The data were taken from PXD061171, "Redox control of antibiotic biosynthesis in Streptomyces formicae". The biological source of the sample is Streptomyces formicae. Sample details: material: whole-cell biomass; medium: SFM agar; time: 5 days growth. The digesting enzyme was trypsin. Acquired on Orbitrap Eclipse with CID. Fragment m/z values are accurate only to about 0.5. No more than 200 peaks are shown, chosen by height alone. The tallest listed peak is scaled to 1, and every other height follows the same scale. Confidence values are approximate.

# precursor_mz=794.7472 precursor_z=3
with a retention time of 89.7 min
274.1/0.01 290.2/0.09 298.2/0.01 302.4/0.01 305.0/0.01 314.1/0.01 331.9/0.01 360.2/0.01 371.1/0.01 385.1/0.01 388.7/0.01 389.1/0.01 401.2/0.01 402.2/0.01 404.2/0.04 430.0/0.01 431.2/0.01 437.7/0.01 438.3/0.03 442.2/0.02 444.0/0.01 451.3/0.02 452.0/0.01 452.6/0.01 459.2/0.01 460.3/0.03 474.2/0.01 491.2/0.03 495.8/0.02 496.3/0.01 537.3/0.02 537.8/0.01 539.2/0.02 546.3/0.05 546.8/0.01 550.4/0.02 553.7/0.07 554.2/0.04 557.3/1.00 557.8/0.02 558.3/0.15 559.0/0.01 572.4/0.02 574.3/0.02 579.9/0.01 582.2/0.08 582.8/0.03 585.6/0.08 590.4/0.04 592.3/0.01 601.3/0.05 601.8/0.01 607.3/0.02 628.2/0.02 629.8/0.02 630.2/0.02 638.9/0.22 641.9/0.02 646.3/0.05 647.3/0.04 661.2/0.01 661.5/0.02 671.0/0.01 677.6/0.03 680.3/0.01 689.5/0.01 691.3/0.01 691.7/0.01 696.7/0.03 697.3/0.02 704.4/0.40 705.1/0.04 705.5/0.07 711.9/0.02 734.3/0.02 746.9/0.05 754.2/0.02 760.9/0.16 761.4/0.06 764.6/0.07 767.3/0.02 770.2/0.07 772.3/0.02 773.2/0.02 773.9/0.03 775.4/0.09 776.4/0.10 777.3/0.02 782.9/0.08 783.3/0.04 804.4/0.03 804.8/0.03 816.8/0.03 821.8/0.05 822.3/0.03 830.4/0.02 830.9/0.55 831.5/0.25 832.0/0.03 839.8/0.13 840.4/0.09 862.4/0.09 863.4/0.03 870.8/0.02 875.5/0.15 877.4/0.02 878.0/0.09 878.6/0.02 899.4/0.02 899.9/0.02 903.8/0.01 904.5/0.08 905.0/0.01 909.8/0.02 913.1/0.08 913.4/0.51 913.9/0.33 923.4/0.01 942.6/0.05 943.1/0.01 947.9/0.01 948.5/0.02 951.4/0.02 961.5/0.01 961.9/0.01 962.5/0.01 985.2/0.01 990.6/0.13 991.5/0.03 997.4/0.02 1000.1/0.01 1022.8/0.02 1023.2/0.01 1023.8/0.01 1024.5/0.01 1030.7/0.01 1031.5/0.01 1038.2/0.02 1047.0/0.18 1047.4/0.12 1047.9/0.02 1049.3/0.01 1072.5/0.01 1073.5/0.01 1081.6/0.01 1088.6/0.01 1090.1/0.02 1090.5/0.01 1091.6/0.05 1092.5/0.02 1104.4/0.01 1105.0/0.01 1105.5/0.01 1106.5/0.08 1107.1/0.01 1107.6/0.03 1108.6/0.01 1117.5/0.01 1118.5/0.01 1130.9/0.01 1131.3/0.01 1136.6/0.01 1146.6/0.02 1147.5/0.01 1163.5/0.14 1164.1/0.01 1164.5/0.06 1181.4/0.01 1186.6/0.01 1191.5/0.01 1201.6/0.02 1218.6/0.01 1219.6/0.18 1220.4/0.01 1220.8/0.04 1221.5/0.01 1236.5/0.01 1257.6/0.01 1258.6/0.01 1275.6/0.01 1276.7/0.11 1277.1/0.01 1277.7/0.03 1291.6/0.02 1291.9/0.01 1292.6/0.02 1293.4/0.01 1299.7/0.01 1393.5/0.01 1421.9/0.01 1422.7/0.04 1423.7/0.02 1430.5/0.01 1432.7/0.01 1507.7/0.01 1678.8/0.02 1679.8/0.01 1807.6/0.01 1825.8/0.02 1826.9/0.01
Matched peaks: 290.2 = y2+, 460.3 = y4+, 557.3 = y5+, 704.4 = y6+, 775.4 = y7+, 862.4 = y8+, 1106.5 = y10+, 553.7 = y10++, 1163.5 = y11+, 582.2 = y11++, 1291.6 = y12+, 646.3 = y12++, 404.2 = b1+, 590.4 = b3+, 661.5 = b4+, 776.4 = b5+, 875.5 = b6+, 1091.6 = b8+, 1219.6 = b9+, 1276.7 = b10+, 638.9 = b10++, 760.9 = b12++, 839.8 = b14++, 913.4 = b15++, 1047.0 = b18++, 572.4 = b3-H2O+, 830.9 = b14-H2O++, 990.6 = b7+ or b17++, 777.3 = b5+ isotope, 863.4 = y8+ isotope, 1092.5 = b8+ isotope, 1220.4 = b9+ isotope
Best match: [+304.2071]-VSVADVDTQGPFSAFPGIDR
Posterior probability: 0.99
PTMs: a TMTpro tag on the N-terminus
Calculated monoisotopic mass: 2381.2188 Da
Error: +0.4 ppm
Backbone bonds with an ion: 14 of 19
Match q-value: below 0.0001
Species: Streptomyces formicae